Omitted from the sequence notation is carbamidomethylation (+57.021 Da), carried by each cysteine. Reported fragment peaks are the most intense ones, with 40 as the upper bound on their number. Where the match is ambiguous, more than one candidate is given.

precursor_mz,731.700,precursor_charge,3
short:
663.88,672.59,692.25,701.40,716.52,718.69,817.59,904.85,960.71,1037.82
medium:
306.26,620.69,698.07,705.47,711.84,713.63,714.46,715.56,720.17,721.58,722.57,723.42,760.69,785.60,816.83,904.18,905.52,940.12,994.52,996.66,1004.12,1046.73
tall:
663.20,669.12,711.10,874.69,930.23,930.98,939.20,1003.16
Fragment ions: y12^2+ at 711.10, y13^2+ +V at 760.69, y14^2+ +L at 816.83, y15^2+ +D at 874.69, y16^2+ +E at 939.20, y17^2+ +Q at 1003.16, y17^3+ at 669.12, y18^2+ +S at 1046.73, y18^3+ at 698.07
Best hit: TSQEDLVTITSELDQEKTR (confidence 0.90)
PTMs: none
Formula: C90H153N25O38
Monoisotopic mass: 2192.0808 Da
Explained intensity: 42%
From protein: Sarcolemmal membrane-associated protein (CGI_10016706, K1QKW5)
Protein positions: 689-707
Protein's organism: Magallana gigas
Measured neutral mass: 2192.078 Da

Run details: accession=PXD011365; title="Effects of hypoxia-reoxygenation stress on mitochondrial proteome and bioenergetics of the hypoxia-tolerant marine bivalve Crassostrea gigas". Derived from Magallana gigas. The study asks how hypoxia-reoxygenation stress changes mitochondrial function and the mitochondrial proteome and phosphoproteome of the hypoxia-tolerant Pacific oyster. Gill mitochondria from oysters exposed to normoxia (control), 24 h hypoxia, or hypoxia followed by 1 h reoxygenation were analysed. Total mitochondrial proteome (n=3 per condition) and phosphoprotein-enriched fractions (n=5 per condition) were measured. Conditions of this sample: material: gill mitochondria; extract: phosphoprotein-enriched mitochondrial proteins. The digestion used trypsin. The fragment scans are low resolution (about ±0.5 m/z).